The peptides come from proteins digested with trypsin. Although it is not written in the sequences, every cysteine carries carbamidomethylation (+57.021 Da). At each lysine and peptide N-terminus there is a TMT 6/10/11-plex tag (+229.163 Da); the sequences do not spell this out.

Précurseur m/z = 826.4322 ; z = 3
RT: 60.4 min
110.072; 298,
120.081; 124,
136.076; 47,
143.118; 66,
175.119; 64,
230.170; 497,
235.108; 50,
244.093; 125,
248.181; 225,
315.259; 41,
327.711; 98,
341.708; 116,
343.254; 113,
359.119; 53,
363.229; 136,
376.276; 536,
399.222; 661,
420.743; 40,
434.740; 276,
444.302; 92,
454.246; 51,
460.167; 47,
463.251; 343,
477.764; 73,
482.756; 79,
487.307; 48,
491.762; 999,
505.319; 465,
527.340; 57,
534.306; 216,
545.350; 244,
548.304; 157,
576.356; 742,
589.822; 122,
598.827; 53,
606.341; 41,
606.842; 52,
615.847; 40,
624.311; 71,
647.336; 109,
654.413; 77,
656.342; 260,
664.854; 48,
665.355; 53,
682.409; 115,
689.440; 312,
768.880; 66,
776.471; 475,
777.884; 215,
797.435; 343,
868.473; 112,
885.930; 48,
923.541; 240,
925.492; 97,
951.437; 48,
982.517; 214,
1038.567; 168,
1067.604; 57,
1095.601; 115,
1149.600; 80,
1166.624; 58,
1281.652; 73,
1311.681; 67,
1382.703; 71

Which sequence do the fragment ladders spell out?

At charge 3+, a precursor m/z of 826.4322 gives a neutral mass of 2476.275 Da.

From the C-terminus, the y series, with water plus one proton (19.018) as its origin:
y1 376.276: +357.258 = K(+229.16)
y2 505.319: +129.043 = E
y3 576.356: +71.037 = A
y4 689.440: +113.084 = L/I
y5 776.471: +87.031 = S
y6 923.541: +147.070 = F
y7 1038.567: +115.026 = D
y8 1166.624: +128.057 = Q
y9 1281.652: +115.028 = D
y10 1382.703: +101.051 = T
Remaining mass between the last y ion and MH+: 1094.58 = a gap, left open

With a proton (1.007) as the starting point, the b ladder from the N-terminus reads:
b1 343.254: +342.247 = L/I with the terminal +229.16
b2 444.302: +101.048 = T
b3 545.350: +101.048 = T
b4 682.409: +137.059 = H
b5 797.435: +115.026 = D
b6 868.473: +71.038 = A
b7 925.492: +57.019 = G
b8 982.517: +57.025 = G
b9 1095.601: +113.084 = L/I
b11 1311.681: +216.080 = possibly D + T, or E + S

The peptide matched here is LTTHDAGGLTDQDFSLAEK; its mass is calculated as 2476.285 Da. The steps do not tell L from I, so the letters chosen there are not shown by the ladders.

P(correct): 0.99
Ions assigned:
110.072  imm(H)
120.081  imm(F)
230.170  intact tag
235.108  internal FS
244.093  internal DQ
315.259  a1
341.708  b4²⁺
343.254  b1
359.119  internal DQD
376.276  y1
399.222  b5²⁺
434.740  b6²⁺
444.302  b2
454.246  b7-H2O²⁺
460.167  internal TDQD
463.251  b7²⁺
482.756  b8-H2O²⁺
487.307  y2-H2O
491.762  b8²⁺
505.319  y2
527.340  b3-H2O
545.350  b3
548.304  b9²⁺
576.356  y3
589.822  b10-H2O²⁺
598.827  b10²⁺
647.336  b11-H2O²⁺
654.413  a4
656.342  b11²⁺
682.409  b4
689.440  y4
768.880  b13-H2O²⁺
776.471  y5
777.884  b13²⁺
797.435  b5
868.473  b6
885.930  b15-H2O²⁺
923.541  y6
925.492  b7
982.517  b8
1038.567  y7
1067.604  a9
1095.601  b9
1149.600  y8-NH3
1166.624  y8
1281.652  y9
1311.681  b11
1382.703  y10